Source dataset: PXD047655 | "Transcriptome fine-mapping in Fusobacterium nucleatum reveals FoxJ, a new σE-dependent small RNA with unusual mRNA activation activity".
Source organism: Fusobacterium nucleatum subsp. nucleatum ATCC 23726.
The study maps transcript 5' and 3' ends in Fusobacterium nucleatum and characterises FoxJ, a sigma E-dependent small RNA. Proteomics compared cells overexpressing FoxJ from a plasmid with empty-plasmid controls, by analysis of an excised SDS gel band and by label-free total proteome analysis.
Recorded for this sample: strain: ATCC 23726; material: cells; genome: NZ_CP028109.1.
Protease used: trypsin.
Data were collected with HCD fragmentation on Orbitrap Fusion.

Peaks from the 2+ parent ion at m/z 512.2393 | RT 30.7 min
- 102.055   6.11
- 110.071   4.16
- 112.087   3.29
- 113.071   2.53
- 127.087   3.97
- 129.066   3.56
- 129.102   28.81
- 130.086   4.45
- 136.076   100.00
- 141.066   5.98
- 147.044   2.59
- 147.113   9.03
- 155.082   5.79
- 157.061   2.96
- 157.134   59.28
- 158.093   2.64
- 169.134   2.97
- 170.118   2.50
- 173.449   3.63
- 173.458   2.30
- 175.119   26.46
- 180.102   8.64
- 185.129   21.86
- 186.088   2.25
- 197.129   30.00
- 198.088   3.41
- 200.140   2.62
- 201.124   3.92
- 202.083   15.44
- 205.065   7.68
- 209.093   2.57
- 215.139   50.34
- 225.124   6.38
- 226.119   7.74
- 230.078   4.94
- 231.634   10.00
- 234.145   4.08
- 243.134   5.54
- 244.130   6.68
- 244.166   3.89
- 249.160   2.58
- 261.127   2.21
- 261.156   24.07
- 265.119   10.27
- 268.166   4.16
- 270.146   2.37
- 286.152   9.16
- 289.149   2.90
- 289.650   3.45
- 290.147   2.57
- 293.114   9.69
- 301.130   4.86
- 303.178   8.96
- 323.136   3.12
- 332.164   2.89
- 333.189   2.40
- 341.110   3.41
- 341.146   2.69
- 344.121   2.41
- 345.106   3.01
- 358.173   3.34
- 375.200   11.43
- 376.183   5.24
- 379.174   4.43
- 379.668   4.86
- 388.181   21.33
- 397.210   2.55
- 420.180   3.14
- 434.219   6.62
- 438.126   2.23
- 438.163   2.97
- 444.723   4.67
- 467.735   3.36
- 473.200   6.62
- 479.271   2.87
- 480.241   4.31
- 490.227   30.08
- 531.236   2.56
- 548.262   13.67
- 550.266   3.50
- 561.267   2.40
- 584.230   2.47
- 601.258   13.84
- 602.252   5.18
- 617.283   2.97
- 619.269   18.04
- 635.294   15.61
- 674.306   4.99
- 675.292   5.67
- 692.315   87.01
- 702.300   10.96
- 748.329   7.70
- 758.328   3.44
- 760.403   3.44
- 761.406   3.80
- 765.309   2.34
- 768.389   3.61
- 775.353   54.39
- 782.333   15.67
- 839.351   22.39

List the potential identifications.
ALM[+15.9949]GSNMQR (confidence 0.99)

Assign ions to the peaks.
mz,ion
175.119,y1
303.178,y2
434.219,y3
548.262,y4
635.294,y5
692.315,y6
839.351,y7
420.180,y7^2+
185.129,b2
332.164,b3
158.093,y1-NH3
286.152,y2-NH3
531.236,y4-NH3
617.283,y5-H2O
674.306,y6-H2O
675.292,y6-NH3
775.353,y7-CH4SO
388.181,y7-CH4SO^2+
268.166,b3-CH4SO
157.134,a2
480.241,prec-CH4SO^2+
112.087,imm. R-NH3

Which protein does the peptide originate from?
DNA-directed RNA polymerase subunit beta (rpoB, Q8RHI6), residues 637 to 645.

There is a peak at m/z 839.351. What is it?
That peak, m/z 839.351, is y7: the last 7 residues (MGSNMQR), charge 1+.